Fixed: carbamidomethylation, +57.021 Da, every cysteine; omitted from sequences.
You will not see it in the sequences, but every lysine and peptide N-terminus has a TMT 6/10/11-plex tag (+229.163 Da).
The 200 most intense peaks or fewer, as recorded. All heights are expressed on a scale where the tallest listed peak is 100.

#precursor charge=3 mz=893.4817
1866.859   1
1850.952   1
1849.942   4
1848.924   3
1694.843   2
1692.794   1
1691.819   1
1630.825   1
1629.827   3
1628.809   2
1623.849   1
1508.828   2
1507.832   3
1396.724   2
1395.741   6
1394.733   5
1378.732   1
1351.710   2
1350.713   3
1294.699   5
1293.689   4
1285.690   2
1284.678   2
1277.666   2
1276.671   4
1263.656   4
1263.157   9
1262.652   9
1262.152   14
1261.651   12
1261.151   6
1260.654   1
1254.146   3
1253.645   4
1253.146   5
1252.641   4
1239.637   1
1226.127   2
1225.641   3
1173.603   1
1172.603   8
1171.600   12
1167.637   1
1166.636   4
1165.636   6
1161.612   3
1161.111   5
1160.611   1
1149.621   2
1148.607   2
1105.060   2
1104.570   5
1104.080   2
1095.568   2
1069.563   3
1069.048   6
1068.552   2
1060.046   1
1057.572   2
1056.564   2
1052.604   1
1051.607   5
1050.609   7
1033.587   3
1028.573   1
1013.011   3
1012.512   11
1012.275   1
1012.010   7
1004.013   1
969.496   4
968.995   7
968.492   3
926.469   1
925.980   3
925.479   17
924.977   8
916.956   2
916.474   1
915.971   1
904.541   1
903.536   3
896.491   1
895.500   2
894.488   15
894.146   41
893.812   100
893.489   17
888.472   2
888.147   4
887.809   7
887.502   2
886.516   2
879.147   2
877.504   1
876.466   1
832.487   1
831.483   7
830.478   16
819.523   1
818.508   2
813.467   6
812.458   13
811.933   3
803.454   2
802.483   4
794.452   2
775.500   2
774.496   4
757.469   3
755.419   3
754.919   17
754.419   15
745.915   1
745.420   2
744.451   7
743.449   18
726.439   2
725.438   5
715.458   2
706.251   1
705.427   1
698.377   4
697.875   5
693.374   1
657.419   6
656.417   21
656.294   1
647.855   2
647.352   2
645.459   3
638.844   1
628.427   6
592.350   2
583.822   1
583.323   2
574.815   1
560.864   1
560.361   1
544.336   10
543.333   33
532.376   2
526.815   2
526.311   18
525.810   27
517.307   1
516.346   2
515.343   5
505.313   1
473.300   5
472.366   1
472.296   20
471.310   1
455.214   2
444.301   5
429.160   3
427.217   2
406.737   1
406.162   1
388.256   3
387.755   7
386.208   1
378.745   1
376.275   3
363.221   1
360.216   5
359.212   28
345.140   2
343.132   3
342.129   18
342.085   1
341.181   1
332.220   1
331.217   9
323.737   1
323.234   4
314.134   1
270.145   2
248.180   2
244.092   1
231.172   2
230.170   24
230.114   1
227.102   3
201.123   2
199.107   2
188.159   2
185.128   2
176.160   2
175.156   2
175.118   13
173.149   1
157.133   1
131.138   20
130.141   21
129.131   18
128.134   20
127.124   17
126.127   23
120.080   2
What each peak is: {"543.333": "b3", "359.212": "b1", "525.810": "y6^2", "230.170": "tag ion", "126.127": "reporter ion", "656.417": "b4", "130.141": "reporter ion", "472.296": "b2", "131.138": "reporter ion", "128.134": "reporter ion", "743.449": "b5", "342.129": "int PED", "129.131": "reporter ion", "526.311": "y6^2 13C", "127.124": "reporter ion", "754.919": "y10^2 13C", "925.479": "y13^2 13C", "830.478": "b6", "754.419": "y10^2", "175.118": "y1", "1171.600": "b9", "1012.512": "y15^2 13C", "544.336": "b3 13C", "331.217": "a1", "1172.603": "b9 13C", "924.977": "y13^2", "1050.609": "y6", "887.809": "precursor-NH3^3", "744.451": "b5 13C", "831.483": "b6 13C", "1012.010": "y15^2", "387.755": "y4^2", "657.419": "b4 13C", "1395.741": "y9 13C", "1069.048": "y16^2 13C", "1165.636": "y7", "628.427": "y3-NH3", "360.216": "b1 13C", "515.343": "a3", "1051.607": "y6 13C", "473.300": "b2 13C", "725.438": "b5-H2O", "444.301": "a2", "697.875": "y9^2", "1394.733": "y9", "1294.699": "y8 13C", "1293.689": "y8", "1166.636": "y7 13C", "888.147": "precursor-NH3^3 13C", "323.234": "y3^2", "774.496": "y4", "802.483": "a6", "698.377": "y9^2 13C", "1276.671": "y8-NH3", "925.980": "y13^2 13C2", "429.160": "int SPED", "227.102": "int PE", "645.459": "y3", "343.132": "int PED 13C", "1507.832": "y10", "811.933": "y11^2", "968.492": "y14^2", "1013.011": "y15^2 13C2", "903.536": "y5", "757.469": "y4-NH3", "1033.587": "y6-NH3", "755.419": "y10^2 13C2", "388.256": "y4^2 13C", "1285.690": "b10 13C", "1068.552": "y16^2", "120.080": "imm(F)", "455.214": "int PEDL", "647.352": "y8^2", "1104.080": "y17^2", "647.855": "y8^2 13C", "715.458": "a5", "886.516": "y5-NH3", "1056.564": "b8", "526.815": "y6^2 13C2", "1277.666": "y8-NH3 13C", "745.420": "y10-H2O^2", "1508.828": "y10 13C", "1628.809": "b13", "201.123": "int LS", "1095.568": "y17-NH3^2", "1057.572": "b8 13C", "775.500": "y4 13C", "516.346": "a3 13C", "1148.607": "y7-NH3", "1284.678": "b10", "185.128": "int LA", "345.140": "int TQD", "199.107": "int PE-CO", "231.172": "tag ion 13C", "532.376": "y2", "726.439": "b5-H2O 13C", "583.323": "y7^2", "1160.611": "y18^2", "230.114": "int TQ", "916.474": "y13-H2O^2 13C", "157.133": "int LA-CO", "1173.603": "b9 13C2", "832.487": "b6 13C2", "638.844": "y8-NH3^2", "332.220": "a1 13C", "323.737": "y3^2 13C", "244.092": "int QD", "314.134": "int SPE", "915.971": "y13-H2O^2", "904.541": "y5 13C", "1028.573": "a8", "574.815": "y7-NH3^2", "378.745": "y4-H2O^2", "1052.604": "y6 13C2", "1167.637": "y7 13C2", "406.162": "int FEE", "583.822": "y7^2 13C", "1060.046": "y16-NH3^2"}
Candidate sequences:
1. ELALSSPEDLTQDFEELKR (99%)
Intensity explained: 65%; From protein: Microtubule-associated protein 1A (Map1a, Q9QYR6); Protein positions: 522-540; Organism: Mus musculus; Order not fixed by the main ion series: P7-E8

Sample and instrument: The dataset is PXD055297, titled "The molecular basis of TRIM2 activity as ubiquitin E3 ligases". Species listed for the study: Homo sapiens and Mus musculus. Sample conditions: method: TMT isobaric labelling, high pH reversed-phase fractionation, nanoLC-MS/MS DDA; fraction: fraction 11. Enzymatic digestion was performed using trypsin. Spectra were acquired by HCD fragmentation.